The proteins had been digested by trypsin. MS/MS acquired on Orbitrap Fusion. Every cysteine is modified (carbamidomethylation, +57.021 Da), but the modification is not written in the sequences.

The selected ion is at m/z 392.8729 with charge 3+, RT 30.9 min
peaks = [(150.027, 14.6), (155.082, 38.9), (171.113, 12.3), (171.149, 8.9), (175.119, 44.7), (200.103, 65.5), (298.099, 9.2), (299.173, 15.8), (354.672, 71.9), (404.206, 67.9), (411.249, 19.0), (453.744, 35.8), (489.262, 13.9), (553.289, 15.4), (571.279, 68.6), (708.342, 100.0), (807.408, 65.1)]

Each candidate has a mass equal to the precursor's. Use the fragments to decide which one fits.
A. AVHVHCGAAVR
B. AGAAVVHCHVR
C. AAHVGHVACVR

Answer: B, AGAAVVHCHVR. Matched b and y ions: 3 for A, 11 for B and 2 for C.

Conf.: secure, 99%
Annotation:
- 708.34: y5
- 354.67: y5++
- 571.28: y4
- 404.21: y6++
- 200.10: b3
- 807.41: y6
- 175.12: y1
- 453.74: y7++
- 411.25: y3
- 299.17: int. GAAV
- 553.29: y10++
- 489.26: y8++
- 171.11: int. AV
- 298.10: int. HC